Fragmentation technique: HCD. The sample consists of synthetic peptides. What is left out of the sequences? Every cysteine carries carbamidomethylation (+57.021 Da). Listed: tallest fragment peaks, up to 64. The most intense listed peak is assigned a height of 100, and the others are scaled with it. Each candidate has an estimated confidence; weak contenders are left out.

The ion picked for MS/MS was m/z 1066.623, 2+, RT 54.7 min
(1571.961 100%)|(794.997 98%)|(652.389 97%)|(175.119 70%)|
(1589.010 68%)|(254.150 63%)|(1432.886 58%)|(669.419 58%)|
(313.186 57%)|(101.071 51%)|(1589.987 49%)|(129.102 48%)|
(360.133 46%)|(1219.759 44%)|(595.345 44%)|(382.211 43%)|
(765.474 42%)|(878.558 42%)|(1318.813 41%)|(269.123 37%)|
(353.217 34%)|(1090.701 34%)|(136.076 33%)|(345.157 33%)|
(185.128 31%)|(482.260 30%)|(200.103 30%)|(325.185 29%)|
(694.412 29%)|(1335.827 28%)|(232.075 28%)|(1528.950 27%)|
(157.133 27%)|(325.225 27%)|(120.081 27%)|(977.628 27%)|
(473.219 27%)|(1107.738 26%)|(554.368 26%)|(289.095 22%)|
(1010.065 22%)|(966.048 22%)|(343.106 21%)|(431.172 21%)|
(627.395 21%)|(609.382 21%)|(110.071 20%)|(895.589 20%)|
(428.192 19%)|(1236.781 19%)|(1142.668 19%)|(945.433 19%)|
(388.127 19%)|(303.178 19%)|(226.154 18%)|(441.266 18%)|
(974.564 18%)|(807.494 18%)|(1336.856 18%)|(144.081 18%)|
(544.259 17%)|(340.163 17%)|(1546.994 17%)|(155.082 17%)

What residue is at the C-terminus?
R, that is, arginine.

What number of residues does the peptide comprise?
A total of 19 residues.

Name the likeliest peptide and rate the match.
IAQCAPGVVELVLIPLRQR
Confidence in the match: 99%

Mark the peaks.
175.119 is y1, 303.178 is y2, 669.419 is y5, 895.589 is y7, 1107.738 is y9, 554.368 is y9++, 1236.781 is y10, 1335.827 is y11, 1589.010 is y14, 794.997 is y14++, 974.564 is y17++, 1010.065 is y18++, 185.128 is b2, 313.186 is b3, 473.219 is b4, 544.259 is b5, 441.266 is y3-H2O, 652.389 is y5-NH3, 765.474 is y6-NH3, 878.558 is y7-NH3, 977.628 is y8-NH3, 1090.701 is y9-NH3, 1219.759 is y10-NH3, 1318.813 is y11-NH3, 1571.961 is y14-NH3, 966.048 is y17-NH3++, 157.133 is a2, 155.082 is int PG, 200.103 is int AQ, 232.075 is int CA, 254.150 is int PGV, 289.095 is int QC, 325.185 is int APGV, 353.217 is int PGVV, 360.133 is int AQC, 431.172 is int AQCA, 482.260 is int PGVVE, 595.345 is int PGVVEL, 101.071 is immonium Q

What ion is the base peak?
It is y14-NH3 at m/z 1571.961: the last 14 residues (PGVVELVLIPLRQR), charge 1+ after loss of ammonia.

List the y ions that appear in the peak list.
y1, y2, y5, y7, y9, y10, y11, y14, y17 and y18.